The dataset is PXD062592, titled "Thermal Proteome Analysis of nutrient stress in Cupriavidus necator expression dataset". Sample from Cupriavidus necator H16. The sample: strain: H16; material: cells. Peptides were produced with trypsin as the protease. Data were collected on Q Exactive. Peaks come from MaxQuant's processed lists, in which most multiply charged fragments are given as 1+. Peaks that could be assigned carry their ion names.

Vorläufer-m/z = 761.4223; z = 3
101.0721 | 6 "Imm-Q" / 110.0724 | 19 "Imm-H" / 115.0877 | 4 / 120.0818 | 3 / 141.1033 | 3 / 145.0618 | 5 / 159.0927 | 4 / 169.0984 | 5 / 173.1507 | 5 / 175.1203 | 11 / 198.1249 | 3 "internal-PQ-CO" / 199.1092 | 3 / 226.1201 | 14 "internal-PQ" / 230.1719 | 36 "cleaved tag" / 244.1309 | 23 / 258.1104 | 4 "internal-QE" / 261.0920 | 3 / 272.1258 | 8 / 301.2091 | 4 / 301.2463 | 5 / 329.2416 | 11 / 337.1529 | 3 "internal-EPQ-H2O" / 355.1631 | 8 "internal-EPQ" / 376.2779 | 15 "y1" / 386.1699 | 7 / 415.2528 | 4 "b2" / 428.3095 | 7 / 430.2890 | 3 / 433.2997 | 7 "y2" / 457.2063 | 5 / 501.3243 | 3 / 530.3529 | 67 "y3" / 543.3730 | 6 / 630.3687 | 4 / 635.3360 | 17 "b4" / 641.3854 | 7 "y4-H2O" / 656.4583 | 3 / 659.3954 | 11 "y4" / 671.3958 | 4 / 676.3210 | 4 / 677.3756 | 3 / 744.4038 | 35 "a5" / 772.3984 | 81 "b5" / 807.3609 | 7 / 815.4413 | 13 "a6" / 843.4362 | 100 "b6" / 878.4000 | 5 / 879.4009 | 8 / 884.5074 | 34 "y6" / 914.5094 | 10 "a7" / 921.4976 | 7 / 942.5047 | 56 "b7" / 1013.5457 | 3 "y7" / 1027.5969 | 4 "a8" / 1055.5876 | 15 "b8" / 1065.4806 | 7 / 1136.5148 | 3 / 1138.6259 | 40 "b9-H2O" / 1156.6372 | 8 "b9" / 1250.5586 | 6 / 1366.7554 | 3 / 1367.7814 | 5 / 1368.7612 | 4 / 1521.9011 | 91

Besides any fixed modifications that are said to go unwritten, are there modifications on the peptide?
Yes, the peptide bears a TMT 6/10/11-plex tag on the N-terminus and a TMT 6/10/11-plex tag on K17.

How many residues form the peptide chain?
17 residues.

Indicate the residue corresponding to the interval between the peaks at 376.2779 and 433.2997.
A difference of 57.0218 is observed; it matches glycine (G), residue mass 57.0215.

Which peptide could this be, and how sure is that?
- [TMT6plex]-GQYGHAVITLEPQEPGK[TMT6plex] | 0.99

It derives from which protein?
Elongation factor G (fusA, Q0K611), residues 513 to 529.

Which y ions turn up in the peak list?
y1, y2, y3, y4, y6 and y7.